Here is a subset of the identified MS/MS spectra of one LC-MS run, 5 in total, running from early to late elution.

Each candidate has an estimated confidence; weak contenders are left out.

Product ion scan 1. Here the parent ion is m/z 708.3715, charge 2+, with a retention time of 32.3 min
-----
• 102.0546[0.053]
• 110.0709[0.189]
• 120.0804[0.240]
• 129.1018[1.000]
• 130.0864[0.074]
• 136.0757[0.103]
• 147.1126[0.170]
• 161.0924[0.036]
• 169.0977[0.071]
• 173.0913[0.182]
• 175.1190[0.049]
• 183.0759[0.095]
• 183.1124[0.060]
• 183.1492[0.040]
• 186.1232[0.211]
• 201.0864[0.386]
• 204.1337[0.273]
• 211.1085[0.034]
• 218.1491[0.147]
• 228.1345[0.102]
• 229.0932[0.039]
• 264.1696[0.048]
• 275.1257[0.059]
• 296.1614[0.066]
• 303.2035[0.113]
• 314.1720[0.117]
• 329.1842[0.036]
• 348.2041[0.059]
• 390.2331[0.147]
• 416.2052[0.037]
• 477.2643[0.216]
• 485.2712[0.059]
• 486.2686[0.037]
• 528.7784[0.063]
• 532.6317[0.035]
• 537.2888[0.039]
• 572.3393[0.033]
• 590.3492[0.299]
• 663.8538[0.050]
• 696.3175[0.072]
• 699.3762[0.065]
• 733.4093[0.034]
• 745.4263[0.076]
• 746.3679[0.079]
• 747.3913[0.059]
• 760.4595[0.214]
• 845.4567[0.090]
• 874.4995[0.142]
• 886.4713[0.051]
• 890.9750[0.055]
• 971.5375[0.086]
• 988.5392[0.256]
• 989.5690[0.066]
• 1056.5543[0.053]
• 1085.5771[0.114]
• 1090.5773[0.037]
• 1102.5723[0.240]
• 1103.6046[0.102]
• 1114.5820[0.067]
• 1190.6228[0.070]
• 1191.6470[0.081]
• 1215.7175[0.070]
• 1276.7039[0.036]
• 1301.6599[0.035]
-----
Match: EALNNNGILSSVGK
P(correct): 0.90
Not ruled out: none found
Identified fragments:
-----
• 102.0546[0.053] a1
• 110.0709[0.189] ?
• 120.0804[0.240] ?
• 129.1018[1.000] y1-H2O
• 130.0864[0.074] y1-NH3
• 136.0757[0.103] ?
• 147.1126[0.170] y1
• 161.0924[0.036] ?
• 169.0977[0.071] ?
• 173.0913[0.182] a2
• 175.1190[0.049] ?
• 183.0759[0.095] b2-H2O
• 183.1124[0.060] ?
• 183.1492[0.040] ?
• 186.1232[0.211] y2-H2O
• 201.0864[0.386] b2
• 204.1337[0.273] y2
• 211.1085[0.034] ?
• 218.1491[0.147] ?
• 228.1345[0.102] internal LN
• 229.0932[0.039] internal NN
• 264.1696[0.048] ?
• 275.1257[0.059] ?
• 296.1614[0.066] b3-H2O
• 303.2035[0.113] y3
• 314.1720[0.117] b3
• 329.1842[0.036] ?
• 348.2041[0.059] ?
• 390.2331[0.147] y4
• 416.2052[0.037] ?
• 477.2643[0.216] y5
• 485.2712[0.059] ?
• 486.2686[0.037] ?
• 528.7784[0.063] ?
• 532.6317[0.035] ?
• 537.2888[0.039] ?
• 572.3393[0.033] y6-H2O
• 590.3492[0.299] y6
• 663.8538[0.050] ?
• 696.3175[0.072] ?
• 699.3762[0.065] precursor-H2O++
• 733.4093[0.034] ?
• 745.4263[0.076] ?
• 746.3679[0.079] ?
• 747.3913[0.059] ?
• 760.4595[0.214] y8
• 845.4567[0.090] ?
• 874.4995[0.142] y9
• 886.4713[0.051] ?
• 890.9750[0.055] ?
• 971.5375[0.086] ?
• 988.5392[0.256] y10
• 989.5690[0.066] ?
• 1056.5543[0.053] ?
• 1085.5771[0.114] ?
• 1090.5773[0.037] ?
• 1102.5723[0.240] y11
• 1103.6046[0.102] ?
• 1114.5820[0.067] ?
• 1190.6228[0.070] ?
• 1191.6470[0.081] ?
• 1215.7175[0.070] ?
• 1276.7039[0.036] ?
• 1301.6599[0.035] ?
-----

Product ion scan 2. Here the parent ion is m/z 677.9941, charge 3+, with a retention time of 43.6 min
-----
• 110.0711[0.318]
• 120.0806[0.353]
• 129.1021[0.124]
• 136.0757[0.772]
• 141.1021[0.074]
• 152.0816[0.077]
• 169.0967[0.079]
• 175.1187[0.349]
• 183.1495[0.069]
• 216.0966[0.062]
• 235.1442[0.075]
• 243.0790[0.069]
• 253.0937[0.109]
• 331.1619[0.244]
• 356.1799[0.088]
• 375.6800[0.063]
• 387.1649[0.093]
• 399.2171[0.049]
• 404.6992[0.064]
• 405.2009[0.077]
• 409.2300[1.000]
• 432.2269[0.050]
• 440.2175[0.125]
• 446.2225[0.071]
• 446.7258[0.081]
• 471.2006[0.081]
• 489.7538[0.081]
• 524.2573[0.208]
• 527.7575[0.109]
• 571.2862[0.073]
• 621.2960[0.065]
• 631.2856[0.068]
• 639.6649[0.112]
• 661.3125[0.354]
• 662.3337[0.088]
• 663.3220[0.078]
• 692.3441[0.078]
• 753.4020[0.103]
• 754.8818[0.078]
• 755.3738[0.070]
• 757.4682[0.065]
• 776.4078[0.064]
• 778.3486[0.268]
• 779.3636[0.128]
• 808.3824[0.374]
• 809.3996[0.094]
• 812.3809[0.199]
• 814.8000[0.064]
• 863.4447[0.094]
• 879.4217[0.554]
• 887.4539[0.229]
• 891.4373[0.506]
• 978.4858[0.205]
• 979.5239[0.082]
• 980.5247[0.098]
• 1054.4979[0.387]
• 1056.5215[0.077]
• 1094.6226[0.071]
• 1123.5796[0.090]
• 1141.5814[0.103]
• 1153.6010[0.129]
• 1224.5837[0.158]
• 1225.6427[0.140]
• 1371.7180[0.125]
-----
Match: DDRPFFLYVAFHDPHR
P(correct): 0.99
Not ruled out: none found
Identified fragments:
-----
• 110.0711[0.318] Imm-H
• 120.0806[0.353] Imm-F
• 129.1021[0.124] ?
• 136.0757[0.772] Imm-Y
• 141.1021[0.074] ?
• 152.0816[0.077] ?
• 169.0967[0.079] ?
• 175.1187[0.349] y1
• 183.1495[0.069] ?
• 216.0966[0.062] ?
• 235.1442[0.075] ?
• 243.0790[0.069] ?
• 253.0937[0.109] internal HD
• 331.1619[0.244] y5++
• 356.1799[0.088] ?
• 375.6800[0.063] ?
• 387.1649[0.093] b3
• 399.2171[0.049] ?
• 404.6992[0.064] y6++
• 405.2009[0.077] ?
• 409.2300[1.000] y3
• 432.2269[0.050] ?
• 440.2175[0.125] y7++
• 446.2225[0.071] b7++
• 446.7258[0.081] b7++ iso1
• 471.2006[0.081] internal AFHD
• 489.7538[0.081] y8++
• 524.2573[0.208] y4
• 527.7575[0.109] b8++
• 571.2862[0.073] y9++
• 621.2960[0.065] ?
• 631.2856[0.068] b5
• 639.6649[0.112] ?
• 661.3125[0.354] y5
• 662.3337[0.088] ?
• 663.3220[0.078] ?
• 692.3441[0.078] y11-H2O++
• 753.4020[0.103] ?
• 754.8818[0.078] b12++
• 755.3738[0.070] ?
• 757.4682[0.065] ?
• 776.4078[0.064] ?
• 778.3486[0.268] b6
• 779.3636[0.128] ?
• 808.3824[0.374] y6
• 809.3996[0.094] ?
• 812.3809[0.199] b13++
• 814.8000[0.064] ?
• 863.4447[0.094] a7
• 879.4217[0.554] y7
• 887.4539[0.229] ?
• 891.4373[0.506] b7
• 978.4858[0.205] y8
• 979.5239[0.082] ?
• 980.5247[0.098] ?
• 1054.4979[0.387] b8
• 1056.5215[0.077] ?
• 1094.6226[0.071] ?
• 1123.5796[0.090] ?
• 1141.5814[0.103] ?
• 1153.6010[0.129] ?
• 1224.5837[0.158] b10
• 1225.6427[0.140] ?
• 1371.7180[0.125] ?
-----

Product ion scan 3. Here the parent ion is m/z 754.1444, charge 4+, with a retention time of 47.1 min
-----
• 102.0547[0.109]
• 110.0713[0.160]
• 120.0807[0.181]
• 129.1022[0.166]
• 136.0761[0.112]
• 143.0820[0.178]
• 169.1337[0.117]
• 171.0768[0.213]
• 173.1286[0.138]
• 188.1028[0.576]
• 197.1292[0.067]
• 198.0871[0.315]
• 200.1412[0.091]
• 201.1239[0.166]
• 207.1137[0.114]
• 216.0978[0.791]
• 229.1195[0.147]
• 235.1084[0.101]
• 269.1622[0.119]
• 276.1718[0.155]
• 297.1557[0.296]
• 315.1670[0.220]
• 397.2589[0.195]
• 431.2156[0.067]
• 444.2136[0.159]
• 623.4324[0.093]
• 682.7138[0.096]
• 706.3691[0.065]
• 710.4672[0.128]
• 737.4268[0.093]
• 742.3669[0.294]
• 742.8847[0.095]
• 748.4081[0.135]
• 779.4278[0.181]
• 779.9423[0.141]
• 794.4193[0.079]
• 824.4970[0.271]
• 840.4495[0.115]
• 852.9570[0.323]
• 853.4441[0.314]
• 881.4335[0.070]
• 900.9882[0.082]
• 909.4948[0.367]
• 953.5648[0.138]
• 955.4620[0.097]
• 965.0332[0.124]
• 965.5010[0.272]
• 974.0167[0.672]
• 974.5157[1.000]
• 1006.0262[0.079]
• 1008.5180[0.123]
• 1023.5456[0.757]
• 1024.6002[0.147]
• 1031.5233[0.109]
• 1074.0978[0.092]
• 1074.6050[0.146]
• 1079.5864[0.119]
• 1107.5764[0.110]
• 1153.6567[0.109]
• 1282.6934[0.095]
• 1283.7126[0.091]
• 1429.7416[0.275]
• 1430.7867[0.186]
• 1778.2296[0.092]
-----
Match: NHPEFKNTVEIFKFEEAENSLLHLK
P(correct): 0.90
Not ruled out: none found
Identified fragments:
-----
• 102.0547[0.109] Imm-E
• 110.0713[0.160] Imm-H
• 120.0807[0.181] Imm-F
• 129.1022[0.166] y1-H2O
• 136.0761[0.112] ?
• 143.0820[0.178] ?
• 169.1337[0.117] ?
• 171.0768[0.213] ?
• 173.1286[0.138] ?
• 188.1028[0.576] ?
• 197.1292[0.067] ?
• 198.0871[0.315] ?
• 200.1412[0.091] ?
• 201.1239[0.166] ?
• 207.1137[0.114] ?
• 216.0978[0.791] ?
• 229.1195[0.147] ?
• 235.1084[0.101] ?
• 269.1622[0.119] ?
• 276.1718[0.155] ?
• 297.1557[0.296] internal NTV-H2O
• 315.1670[0.220] internal NTV
• 397.2589[0.195] y3
• 431.2156[0.067] ?
• 444.2136[0.159] internal NTVE
• 623.4324[0.093] y5
• 682.7138[0.096] y17+++
• 706.3691[0.065] y12-H2O++
• 710.4672[0.128] y6
• 737.4268[0.093] ?
• 742.3669[0.294] ?
• 742.8847[0.095] ?
• 748.4081[0.135] ?
• 779.4278[0.181] y13++
• 779.9423[0.141] ?
• 794.4193[0.079] ?
• 824.4970[0.271] y7
• 840.4495[0.115] ?
• 852.9570[0.323] y14++
• 853.4441[0.314] ?
• 881.4335[0.070] ?
• 900.9882[0.082] y15-NH3++
• 909.4948[0.367] y15++
• 953.5648[0.138] y8
• 955.4620[0.097] ?
• 965.0332[0.124] y16-H2O++
• 965.5010[0.272] y16-NH3++
• 974.0167[0.672] y16++
• 974.5157[1.000] y16++ iso1
• 1006.0262[0.079] ?
• 1008.5180[0.123] ?
• 1023.5456[0.757] y17++
• 1024.6002[0.147] y9
• 1031.5233[0.109] ?
• 1074.0978[0.092] y18++
• 1074.6050[0.146] y18++ iso1
• 1079.5864[0.119] ?
• 1107.5764[0.110] ?
• 1153.6567[0.109] ?
• 1282.6934[0.095] y11
• 1283.7126[0.091] ?
• 1429.7416[0.275] y12
• 1430.7867[0.186] ?
• 1778.2296[0.092] ?
-----

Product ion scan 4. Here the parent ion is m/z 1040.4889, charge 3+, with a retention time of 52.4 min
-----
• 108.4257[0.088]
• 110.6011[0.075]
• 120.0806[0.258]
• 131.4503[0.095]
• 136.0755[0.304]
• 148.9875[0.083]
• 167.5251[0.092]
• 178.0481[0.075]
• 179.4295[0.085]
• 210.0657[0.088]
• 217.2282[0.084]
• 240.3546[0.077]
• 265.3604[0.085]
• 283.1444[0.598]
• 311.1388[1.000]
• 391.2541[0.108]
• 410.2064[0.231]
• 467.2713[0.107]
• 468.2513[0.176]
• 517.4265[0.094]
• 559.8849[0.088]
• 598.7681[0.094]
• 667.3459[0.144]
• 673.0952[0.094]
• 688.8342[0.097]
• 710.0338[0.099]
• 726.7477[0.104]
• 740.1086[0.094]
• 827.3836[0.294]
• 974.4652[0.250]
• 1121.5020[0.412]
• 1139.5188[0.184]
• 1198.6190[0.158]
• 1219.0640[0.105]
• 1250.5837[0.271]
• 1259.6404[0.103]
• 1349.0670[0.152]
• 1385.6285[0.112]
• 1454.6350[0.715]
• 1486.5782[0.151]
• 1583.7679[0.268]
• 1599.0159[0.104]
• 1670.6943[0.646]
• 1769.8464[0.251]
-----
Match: [Acetyl]-ERDAWAIRYFVSEGFEFFC[Carbamidomethyl]AQSFSK
P(correct): 0.90
Not ruled out: none found
Identified fragments:
-----
• 108.4257[0.088] ?
• 110.6011[0.075] ?
• 120.0806[0.258] Imm-F
• 131.4503[0.095] ?
• 136.0755[0.304] Imm-Y
• 148.9875[0.083] ?
• 167.5251[0.092] ?
• 178.0481[0.075] ?
• 179.4295[0.085] ?
• 210.0657[0.088] ?
• 217.2282[0.084] ?
• 240.3546[0.077] ?
• 265.3604[0.085] ?
• 283.1444[0.598] ?
• 311.1388[1.000] b2-NH3
• 391.2541[0.108] ?
• 410.2064[0.231] internal YFV
• 467.2713[0.107] ?
• 468.2513[0.176] y4
• 517.4265[0.094] ?
• 559.8849[0.088] ?
• 598.7681[0.094] ?
• 667.3459[0.144] y6
• 673.0952[0.094] ?
• 688.8342[0.097] ?
• 710.0338[0.099] ?
• 726.7477[0.104] ?
• 740.1086[0.094] ?
• 827.3836[0.294] y7
• 974.4652[0.250] ?
• 1121.5020[0.412] y9
• 1139.5188[0.184] ?
• 1198.6190[0.158] ?
• 1219.0640[0.105] ?
• 1250.5837[0.271] ?
• 1259.6404[0.103] ?
• 1349.0670[0.152] ?
• 1385.6285[0.112] ?
• 1454.6350[0.715] y12
• 1486.5782[0.151] ?
• 1583.7679[0.268] ?
• 1599.0159[0.104] ?
• 1670.6943[0.646] y14
• 1769.8464[0.251] ?
-----

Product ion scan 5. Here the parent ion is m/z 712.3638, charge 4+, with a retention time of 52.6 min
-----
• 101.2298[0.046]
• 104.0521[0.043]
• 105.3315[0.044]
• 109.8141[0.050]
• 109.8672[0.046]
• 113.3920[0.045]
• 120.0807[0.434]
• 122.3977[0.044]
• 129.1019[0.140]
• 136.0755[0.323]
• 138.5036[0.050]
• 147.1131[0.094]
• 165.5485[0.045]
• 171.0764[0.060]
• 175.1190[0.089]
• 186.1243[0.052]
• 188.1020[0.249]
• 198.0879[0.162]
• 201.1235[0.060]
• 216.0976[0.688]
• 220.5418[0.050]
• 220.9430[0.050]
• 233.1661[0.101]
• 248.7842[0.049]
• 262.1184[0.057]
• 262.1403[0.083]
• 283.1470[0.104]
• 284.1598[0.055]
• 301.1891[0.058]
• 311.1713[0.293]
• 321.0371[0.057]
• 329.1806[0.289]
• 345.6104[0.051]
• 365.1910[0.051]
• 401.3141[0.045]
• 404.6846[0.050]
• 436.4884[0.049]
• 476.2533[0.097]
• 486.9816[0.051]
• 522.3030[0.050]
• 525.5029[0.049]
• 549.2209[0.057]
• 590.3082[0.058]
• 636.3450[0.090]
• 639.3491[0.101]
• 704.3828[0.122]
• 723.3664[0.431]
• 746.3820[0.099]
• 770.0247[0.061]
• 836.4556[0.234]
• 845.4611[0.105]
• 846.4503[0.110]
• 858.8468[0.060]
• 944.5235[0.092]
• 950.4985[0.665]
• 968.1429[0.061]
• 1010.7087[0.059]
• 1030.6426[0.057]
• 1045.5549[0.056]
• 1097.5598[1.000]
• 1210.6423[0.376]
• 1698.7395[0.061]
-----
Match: [Carbamyl]-NERFIQYLASRNTLFNLSNFLDK
P(correct): 0.90
Not ruled out: none found
Identified fragments:
-----
• 101.2298[0.046] ?
• 104.0521[0.043] ?
• 105.3315[0.044] ?
• 109.8141[0.050] ?
• 109.8672[0.046] ?
• 113.3920[0.045] ?
• 120.0807[0.434] Imm-F
• 122.3977[0.044] ?
• 129.1019[0.140] y1-H2O
• 136.0755[0.323] Imm-Y
• 138.5036[0.050] ?
• 147.1131[0.094] y1
• 165.5485[0.045] ?
• 171.0764[0.060] ?
• 175.1190[0.089] ?
• 186.1243[0.052] ?
• 188.1020[0.249] internal NT-CO
• 198.0879[0.162] internal NT-H2O
• 201.1235[0.060] internal LS
• 216.0976[0.688] internal NT
• 220.5418[0.050] ?
• 220.9430[0.050] ?
• 233.1661[0.101] ?
• 248.7842[0.049] ?
• 262.1184[0.057] internal FN
• 262.1403[0.083] y2
• 283.1470[0.104] ?
• 284.1598[0.055] ?
• 301.1891[0.058] ?
• 311.1713[0.293] internal NTL-H2O
• 321.0371[0.057] ?
• 329.1806[0.289] internal NTL
• 345.6104[0.051] ?
• 365.1910[0.051] ?
• 401.3141[0.045] ?
• 404.6846[0.050] ?
• 436.4884[0.049] ?
• 476.2533[0.097] internal QYLA
• 486.9816[0.051] ?
• 522.3030[0.050] ?
• 525.5029[0.049] ?
• 549.2209[0.057] ?
• 590.3082[0.058] ?
• 636.3450[0.090] y5
• 639.3491[0.101] ?
• 704.3828[0.122] ?
• 723.3664[0.431] y6
• 746.3820[0.099] ?
• 770.0247[0.061] ?
• 836.4556[0.234] y7
• 845.4611[0.105] ?
• 846.4503[0.110] ?
• 858.8468[0.060] ?
• 944.5235[0.092] ?
• 950.4985[0.665] y8
• 968.1429[0.061] ?
• 1010.7087[0.059] ?
• 1030.6426[0.057] ?
• 1045.5549[0.056] ?
• 1097.5598[1.000] y9
• 1210.6423[0.376] y10
• 1698.7395[0.061] ?
-----

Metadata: Origin (species): Homo sapiens. For these spectra the fragmentation method was HCD.